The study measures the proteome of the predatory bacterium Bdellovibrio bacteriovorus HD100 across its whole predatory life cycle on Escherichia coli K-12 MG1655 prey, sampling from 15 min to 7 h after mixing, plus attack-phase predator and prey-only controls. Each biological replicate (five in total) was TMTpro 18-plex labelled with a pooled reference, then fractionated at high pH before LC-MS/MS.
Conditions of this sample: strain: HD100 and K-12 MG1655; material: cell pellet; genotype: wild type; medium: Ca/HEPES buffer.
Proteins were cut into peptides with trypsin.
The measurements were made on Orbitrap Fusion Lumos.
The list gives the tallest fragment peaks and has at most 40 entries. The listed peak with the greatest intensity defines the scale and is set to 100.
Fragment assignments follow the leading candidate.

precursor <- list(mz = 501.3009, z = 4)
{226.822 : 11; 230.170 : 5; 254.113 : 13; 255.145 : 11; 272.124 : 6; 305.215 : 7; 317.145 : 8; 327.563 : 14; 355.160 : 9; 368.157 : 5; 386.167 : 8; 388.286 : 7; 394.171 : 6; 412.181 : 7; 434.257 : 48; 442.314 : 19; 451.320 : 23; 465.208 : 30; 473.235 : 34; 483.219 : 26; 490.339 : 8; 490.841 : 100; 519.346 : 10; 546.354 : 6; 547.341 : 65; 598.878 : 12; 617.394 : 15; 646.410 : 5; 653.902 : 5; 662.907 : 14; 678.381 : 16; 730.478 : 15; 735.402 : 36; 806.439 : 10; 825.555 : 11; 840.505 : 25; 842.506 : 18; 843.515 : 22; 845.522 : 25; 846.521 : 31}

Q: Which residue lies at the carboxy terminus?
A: It is lysine (K).

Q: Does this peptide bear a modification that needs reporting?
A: Yes (a TMTpro tag on the N-terminus, a TMTpro tag on K9 and a TMTpro tag on K10).

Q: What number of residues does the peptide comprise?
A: A total of 10 residues.

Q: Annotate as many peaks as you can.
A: 451.320 = y1, 442.314 = y2^2, 490.841 = y3^2, 327.563 = y3^3, 598.878 = y5^2, 662.907 = y7^2, 434.257 = b1, 547.341 = b2, 678.381 = b3, 735.402 = b4, 806.439 = b5, 653.902 = y7-18^2, 519.346 = a2, 305.215 = cleaved tag

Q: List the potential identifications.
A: (+304.21)-EIMGATDPK(+304.21)K(+304.21) (confidence 99%)

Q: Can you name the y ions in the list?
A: y1, y2, y3, y5 and y7.

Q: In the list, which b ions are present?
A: b1, b2, b3, b4 and b5.